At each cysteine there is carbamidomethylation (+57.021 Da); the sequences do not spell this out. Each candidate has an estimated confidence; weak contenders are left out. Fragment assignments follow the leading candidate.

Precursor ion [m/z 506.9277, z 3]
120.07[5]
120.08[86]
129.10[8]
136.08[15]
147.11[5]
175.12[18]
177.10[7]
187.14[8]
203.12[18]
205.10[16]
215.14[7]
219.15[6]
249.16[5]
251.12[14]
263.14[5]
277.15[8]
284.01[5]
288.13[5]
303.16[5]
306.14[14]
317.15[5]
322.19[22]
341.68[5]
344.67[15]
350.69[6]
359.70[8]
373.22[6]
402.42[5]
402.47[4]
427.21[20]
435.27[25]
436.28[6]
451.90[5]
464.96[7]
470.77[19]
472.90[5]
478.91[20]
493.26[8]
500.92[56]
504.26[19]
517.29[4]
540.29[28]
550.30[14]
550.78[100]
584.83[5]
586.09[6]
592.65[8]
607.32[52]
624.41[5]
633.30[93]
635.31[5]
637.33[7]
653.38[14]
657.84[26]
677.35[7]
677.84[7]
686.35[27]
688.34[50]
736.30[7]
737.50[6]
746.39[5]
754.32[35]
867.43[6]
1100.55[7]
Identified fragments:
550.78 y9^2
120.08 imm F
500.92 parent-18^3
607.32 y10^2
540.29 y4
686.35 y12^2
657.84 y11^2
427.21 y3
175.12 y1
205.10 b2
653.38 y5
306.14 b3
187.14 internal TL-28
493.26 y8^2
215.14 internal TL
677.84 y12-17^2
677.35 y12-18^2
1100.55 y9
177.10 a2
288.13 b3-18
Suggested sequence: FGTLN[+0.9840]GFQILHDR
Est. probability: 0.98
Theoretical neutral mass: 1517.7627 Da | Precursor mass error: -0.9 ppm | Matched intensity: 49% | Backbone bonds with an ion: 9 of 12 | Neutral mass: 1517.761 Da | Order taken from the database: G6-Q8, H11-D12

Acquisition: The biological source of the sample is Homo sapiens. Proteins were proteolysed with trypsin. Ion dissociation was performed by HCD.